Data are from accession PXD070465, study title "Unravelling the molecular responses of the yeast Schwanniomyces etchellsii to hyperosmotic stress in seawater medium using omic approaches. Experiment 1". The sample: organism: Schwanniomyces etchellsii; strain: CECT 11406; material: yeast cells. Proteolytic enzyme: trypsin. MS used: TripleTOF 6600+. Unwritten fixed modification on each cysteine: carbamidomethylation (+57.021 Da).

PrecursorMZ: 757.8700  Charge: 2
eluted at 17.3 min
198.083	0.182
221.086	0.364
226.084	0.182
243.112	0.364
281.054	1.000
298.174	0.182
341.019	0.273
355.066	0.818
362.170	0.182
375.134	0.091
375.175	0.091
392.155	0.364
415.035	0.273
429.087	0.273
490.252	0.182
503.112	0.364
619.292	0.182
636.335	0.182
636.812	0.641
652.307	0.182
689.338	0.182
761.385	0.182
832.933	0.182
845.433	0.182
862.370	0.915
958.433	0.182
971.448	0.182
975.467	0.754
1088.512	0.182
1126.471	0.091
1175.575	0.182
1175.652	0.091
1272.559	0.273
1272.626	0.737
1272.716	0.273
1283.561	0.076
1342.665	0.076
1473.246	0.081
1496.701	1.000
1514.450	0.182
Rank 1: QNPSILGDAEVDEK
Conf.: probable, 90%
Elemental formula: C63H103N17O26; Calculated mass: 1513.7260 Da; Precursor mass error: -0.4 ppm; Cleavages seen: 6 of 13; Order taken from the database: Q1-N2, S4-I5, G7-A9, V11-K14
Peak annotations: 490.252: y(4), 619.292: y(5), 862.370: y(8), 975.467: y(9), 1175.575: y(11), 1272.626: y(12), 636.812: y(12)++, 243.112: b(2), 958.433: y(9)-NH3, 226.084: b(2)-NH3, 636.335: b(6)-NH3, 298.174: internal PSI